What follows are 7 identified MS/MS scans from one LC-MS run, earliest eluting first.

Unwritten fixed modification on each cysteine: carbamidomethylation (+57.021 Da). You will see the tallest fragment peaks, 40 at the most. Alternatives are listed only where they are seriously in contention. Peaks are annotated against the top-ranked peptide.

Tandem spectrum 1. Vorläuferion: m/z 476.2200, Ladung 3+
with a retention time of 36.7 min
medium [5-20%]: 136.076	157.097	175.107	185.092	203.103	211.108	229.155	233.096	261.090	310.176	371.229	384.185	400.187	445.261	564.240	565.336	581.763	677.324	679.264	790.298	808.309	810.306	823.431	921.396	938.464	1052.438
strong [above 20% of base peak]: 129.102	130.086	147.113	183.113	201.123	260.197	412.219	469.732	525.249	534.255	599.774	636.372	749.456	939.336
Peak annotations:
147.113 y1
260.197 y2
823.431 y6
412.219 y6^2
938.464 y7
469.732 y7^2
534.255 y8^2
599.774 y9^2
400.187 y9^3
129.102 y1-18
130.086 y1-17
371.229 y3-18
525.249 y8-18^2
211.108 b2-18
201.123 a2
233.096 internal MQ(deam)-28
261.090 internal MQ(deam)
564.240 internal Q(deam)DYR
136.076 immonium Y
Assignment: EVMQ(deam)DYRDELK - 0.99
Mods: deamidation on Q4; Elemental formula: C60H95N15O23S; Precursor error: -4.5 ppm; Species: Homo sapiens

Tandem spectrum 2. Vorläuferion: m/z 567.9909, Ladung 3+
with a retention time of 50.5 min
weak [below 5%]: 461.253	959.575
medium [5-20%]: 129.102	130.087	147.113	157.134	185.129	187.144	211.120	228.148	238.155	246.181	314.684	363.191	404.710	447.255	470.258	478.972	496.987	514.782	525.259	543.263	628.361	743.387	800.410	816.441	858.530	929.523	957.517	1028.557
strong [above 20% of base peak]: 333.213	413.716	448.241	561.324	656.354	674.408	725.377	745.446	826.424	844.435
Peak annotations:
147.113 y1
246.181 y2
333.213 y3
448.241 y4
561.324 y5
674.408 y6
745.446 y7
858.530 y8
959.575 y9
228.148 b2
656.354 b6
743.387 b7
844.435 b8
957.517 b9
1028.557 b10
514.782 b10^2
129.102 y1-18
130.087 y1-17
211.120 b2-17
525.259 b5-18
725.377 b7-18
363.191 b7-18^2
826.424 b8-18
413.716 b8-18^2
470.258 b9-18^2
628.361 a6
816.441 a8
929.523 a9
157.134 internal IA-28
185.129 internal IA
Assignment: ARPMSLSTIAILN(deam)SVK - 0.99
Mods: deamidation on N13; Elemental formula: C74H132N20O23S; Precursor error: +0.8 ppm; Species: Homo sapiens

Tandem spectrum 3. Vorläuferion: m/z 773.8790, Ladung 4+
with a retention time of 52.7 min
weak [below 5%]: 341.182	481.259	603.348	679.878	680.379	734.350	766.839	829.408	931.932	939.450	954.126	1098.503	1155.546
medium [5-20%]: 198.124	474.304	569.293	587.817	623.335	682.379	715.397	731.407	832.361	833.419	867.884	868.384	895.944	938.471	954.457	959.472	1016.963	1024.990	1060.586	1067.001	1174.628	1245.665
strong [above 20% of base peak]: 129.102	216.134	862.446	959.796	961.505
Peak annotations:
474.304 y4
603.348 y5
731.407 y6
862.446 y7
961.505 y8
481.259 y8^2
1060.586 y9
1174.628 y10
587.817 y10^2
1245.665 y11
623.335 y11^2
679.878 y12^2
715.397 y13^2
895.944 y16^2
1024.990 y18^2
1098.503 y19^2
959.796 y25^3
216.134 b2
766.839 b13^2
832.361 b14^2
867.884 b15^2
1016.963 b18^2
129.102 y1-18
198.124 b2-18
341.182 internal KPD
569.293 internal PDKDL
682.379 internal PDKDLL
680.379 y12^2 13C
868.384 b15^2 13C
Assignment: SKPDKDLLM(ox)EEDDMALANVVMQEAQKK - 0.99
Mods: oxidation on M9; Elemental formula: C129H218N34O47S3; Precursor error: -0.2 ppm; Species: Homo sapiens

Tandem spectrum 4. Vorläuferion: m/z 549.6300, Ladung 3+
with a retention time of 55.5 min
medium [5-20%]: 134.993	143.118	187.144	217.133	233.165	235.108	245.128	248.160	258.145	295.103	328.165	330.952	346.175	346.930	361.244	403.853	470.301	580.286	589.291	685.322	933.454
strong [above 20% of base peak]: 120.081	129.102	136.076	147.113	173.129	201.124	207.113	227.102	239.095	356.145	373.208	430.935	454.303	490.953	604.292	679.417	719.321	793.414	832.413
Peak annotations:
147.113 y1
373.208 y3
604.292 y6
719.321 y7
832.413 y8
933.454 y9
589.291 y11^2
201.124 b2
258.145 b3
470.301 b5
129.102 y1-18
580.286 y11-18^2
173.129 a2
217.133 internal PF-28
227.102 internal PE
245.128 internal PF
328.165 internal PFT-18
346.175 internal PFT
120.081 immonium F
Assignment: SLGVLPFTLN(deam)SGSPEK - 0.90
Mods: deamidation on N10; Elemental formula: C74H119N17O25; Precursor error: +7.2 ppm; Species: Homo sapiens

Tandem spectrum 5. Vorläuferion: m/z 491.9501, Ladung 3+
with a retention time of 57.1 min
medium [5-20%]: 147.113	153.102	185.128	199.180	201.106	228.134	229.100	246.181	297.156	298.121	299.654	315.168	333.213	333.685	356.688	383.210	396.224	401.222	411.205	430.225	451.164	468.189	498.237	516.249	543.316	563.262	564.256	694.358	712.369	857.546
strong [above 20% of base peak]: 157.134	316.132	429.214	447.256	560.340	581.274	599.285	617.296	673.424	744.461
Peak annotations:
147.113 y1
246.181 y2
333.213 y3
447.256 y4
560.340 y5
673.424 y6
744.461 y7
857.546 y8
229.100 b2
316.132 b3
429.214 b4
516.249 b5
617.296 b6
430.225 y4-17
543.316 y5-17
298.121 b3-18
411.205 b4-18
498.237 b5-18
599.285 b6-18
712.369 b7-18
201.106 a2
401.222 a4
157.134 internal IA-28
185.128 internal IA
228.134 internal LN
297.156 internal LNS-18
315.168 internal LNS
Assignment: PMSLSTIAILNSVK - 0.99
Mods: none; Elemental formula: C65H116N16O20S; Precursor error: +0.8 ppm; Species: Homo sapiens

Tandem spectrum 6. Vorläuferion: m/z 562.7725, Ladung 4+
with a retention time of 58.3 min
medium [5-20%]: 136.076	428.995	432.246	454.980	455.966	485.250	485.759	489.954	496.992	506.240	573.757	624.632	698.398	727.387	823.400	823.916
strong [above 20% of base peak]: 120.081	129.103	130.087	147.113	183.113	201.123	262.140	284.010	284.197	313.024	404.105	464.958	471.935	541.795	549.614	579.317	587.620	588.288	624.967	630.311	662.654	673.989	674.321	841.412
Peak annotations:
147.113 y1
262.140 y2
432.246 y4
579.317 y5
841.412 y7
485.250 y8^2
541.795 y9^2
587.620 y14^3
630.311 y15^3
673.989 y16^3
129.103 y1-18
130.087 y1-17
201.123 a2
120.081 immonium F
136.076 immonium Y
674.321 y16^3 13C
Assignment: EVMQDYRDELKDFFAVDK - 0.99
Mods: none; Elemental formula: C100H150N24O33S; Precursor error: +4.0 ppm; Species: Homo sapiens

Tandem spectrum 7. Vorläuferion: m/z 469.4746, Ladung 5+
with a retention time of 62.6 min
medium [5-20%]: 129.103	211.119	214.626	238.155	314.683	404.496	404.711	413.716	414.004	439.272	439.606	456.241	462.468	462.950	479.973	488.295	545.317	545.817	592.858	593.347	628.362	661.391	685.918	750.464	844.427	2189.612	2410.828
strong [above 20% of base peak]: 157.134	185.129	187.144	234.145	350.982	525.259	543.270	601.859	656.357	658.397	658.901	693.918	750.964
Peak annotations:
234.145 y2
661.391 y6
488.295 y9^2
545.317 y10^2
601.859 y11^2
658.397 y12^2
439.272 y12^3
693.918 y13^2
462.950 y13^3
750.464 y14^2
456.241 b4
543.270 b5
656.357 b6
844.427 b8
129.103 y1-18
592.858 y11-18^2
593.347 y11-17^2
211.119 b2-17
525.259 b5-18
413.716 b8-18^2
628.362 a6
157.134 internal IA-28
185.129 internal IA
439.606 y12^3 13C
545.817 y10^2 13C
658.901 y12^2 13C
750.964 y14^2 13C
Assignment: ARPMSLSTIAILNSVKKAVESK - 0.99
Mods: none; Elemental formula: C102H183N29O31S; Precursor error: +0.5 ppm; Species: Homo sapiens

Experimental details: The sample under study is from Homo sapiens. Proteins were cut into peptides with trypsin. Frag. method: HCD.